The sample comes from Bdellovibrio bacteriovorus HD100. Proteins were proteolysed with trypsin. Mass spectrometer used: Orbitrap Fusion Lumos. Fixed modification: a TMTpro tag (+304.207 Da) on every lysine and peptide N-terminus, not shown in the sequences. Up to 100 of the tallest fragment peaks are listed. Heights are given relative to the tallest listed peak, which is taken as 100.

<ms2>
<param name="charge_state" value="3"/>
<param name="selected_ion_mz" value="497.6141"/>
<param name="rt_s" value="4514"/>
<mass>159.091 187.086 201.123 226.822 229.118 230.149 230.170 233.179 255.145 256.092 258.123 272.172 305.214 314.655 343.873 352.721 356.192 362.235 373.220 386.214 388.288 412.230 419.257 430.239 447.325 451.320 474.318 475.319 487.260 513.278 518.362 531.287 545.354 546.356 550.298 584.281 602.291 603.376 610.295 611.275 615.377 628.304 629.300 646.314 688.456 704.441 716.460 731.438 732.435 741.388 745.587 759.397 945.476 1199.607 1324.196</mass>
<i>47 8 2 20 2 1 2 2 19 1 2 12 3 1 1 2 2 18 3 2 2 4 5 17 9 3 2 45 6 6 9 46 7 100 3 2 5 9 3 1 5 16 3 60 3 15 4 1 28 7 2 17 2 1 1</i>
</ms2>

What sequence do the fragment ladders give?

The precursor, m/z 497.6141 with charge state 3+, has neutral mass 1489.820 Da.

y series, read from the C-terminus, starting from water plus a proton (19.018):
y2 272.172: +253.154 = maybe P + R; order not shown
y3 373.220: +101.048 = T
y4 430.239: +57.019 = G
y5 531.287: +101.048 = T
y6 646.314: +115.027 = D
y7 759.397: +113.083 = L/I
y8 945.476: +186.079 = W
Last y ion to MH+: 545.35 = maybe L/I + Q, after taking off the terminal +304.21; order not shown

b ions: N-terminus first, starting mass one proton (1.007):
b1 362.235: +361.228 = G with the terminal +304.21
b2 475.319: +113.084 = L/I
b3 546.356: +71.037 = A
b4 732.435: +186.079 = W

That gives GLAWLDTGT{253.154}; these steps do not settle the rest. L = Leu or Ile.

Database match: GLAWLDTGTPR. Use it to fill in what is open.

The gap of 253.154 is PR, calculated 253.154.
The whole peptide comes to 1489.821 Da, against 1489.820 measured.

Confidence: 0.99
Fragment matches: immonium W = 159.091 | int LD-CO = 201.123 | int LD = 229.118 | y(2)-NH3 = 255.145 | int AW = 258.123 | y(2) = 272.172 | cleaved tag = 305.214 | y(6)-H2O++ = 314.655 | y(3)-NH3 = 356.192 | b(1) = 362.235 | y(3) = 373.220 | y(4)-H2O = 412.230 | y(4) = 430.239 | a(2) = 447.325 | b(2) = 475.319 | y(5)-H2O = 513.278 | a(3) = 518.362 | y(5) = 531.287 | b(3) = 546.356 | y(6)-H2O = 628.304 | y(6) = 646.314 | a(4) = 704.441 | b(4) = 732.435 | y(7)-H2O = 741.388 | y(7) = 759.397 | y(8) = 945.476